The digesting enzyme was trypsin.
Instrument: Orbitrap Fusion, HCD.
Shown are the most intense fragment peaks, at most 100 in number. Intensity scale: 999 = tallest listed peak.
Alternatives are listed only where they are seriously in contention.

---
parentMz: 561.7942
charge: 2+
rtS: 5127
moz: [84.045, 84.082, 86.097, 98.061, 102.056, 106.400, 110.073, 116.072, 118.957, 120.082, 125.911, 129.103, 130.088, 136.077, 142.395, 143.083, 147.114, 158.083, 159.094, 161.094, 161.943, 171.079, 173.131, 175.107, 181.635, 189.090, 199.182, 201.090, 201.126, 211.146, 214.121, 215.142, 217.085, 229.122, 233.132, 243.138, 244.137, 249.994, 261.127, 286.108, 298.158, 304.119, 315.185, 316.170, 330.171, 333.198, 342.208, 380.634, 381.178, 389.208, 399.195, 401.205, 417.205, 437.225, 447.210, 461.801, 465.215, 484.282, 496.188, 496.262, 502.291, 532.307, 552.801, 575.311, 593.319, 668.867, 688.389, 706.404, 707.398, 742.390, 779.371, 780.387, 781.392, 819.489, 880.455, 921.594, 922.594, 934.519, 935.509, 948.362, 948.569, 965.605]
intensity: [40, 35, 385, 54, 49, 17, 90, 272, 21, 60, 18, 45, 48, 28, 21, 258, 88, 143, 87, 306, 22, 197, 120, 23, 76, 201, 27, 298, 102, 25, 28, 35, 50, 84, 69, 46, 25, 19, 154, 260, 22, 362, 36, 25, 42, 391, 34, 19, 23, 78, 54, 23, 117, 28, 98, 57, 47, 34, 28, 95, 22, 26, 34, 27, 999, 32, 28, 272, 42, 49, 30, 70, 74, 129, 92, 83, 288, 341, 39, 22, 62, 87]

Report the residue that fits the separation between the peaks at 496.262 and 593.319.
It works out to 97.057, which fits proline (P) (residue mass 97.053).

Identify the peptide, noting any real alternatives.
STDLLPYWK
Certainty: 99%
Runners-up: none found

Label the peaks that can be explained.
[(84.082, "immonium K-NH3"), (86.097, "immonium L/I"), (129.103, "y1-H2O"), (130.088, "y1-NH3"), (136.077, "immonium Y"), (147.114, "y1"), (159.094, "immonium W"), (161.094, "a2"), (171.079, "b2-H2O"), (189.090, "b2"), (201.126, "int(DL-CO)"), (211.146, "int(LP)"), (217.085, "int(TD)"), (229.122, "int(DL)"), (233.132, "int(PY-CO)"), (261.127, "int(PY)"), (286.108, "b3-H2O"), (304.119, "b3"), (315.185, "y2-H2O"), (316.170, "y2-NH3"), (330.171, "int(TDL)"), (333.198, "y2"), (342.208, "int(DLL)"), (389.208, "a4"), (399.195, "b4-H2O"), (417.205, "b4"), (447.210, "int(PYW)"), (496.262, "y3"), (552.801, "precursor-H2O++"), (575.311, "y4-H2O"), (593.319, "y4"), (706.404, "y5"), (819.489, "y6"), (934.519, "y7")]

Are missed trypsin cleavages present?
No site was missed.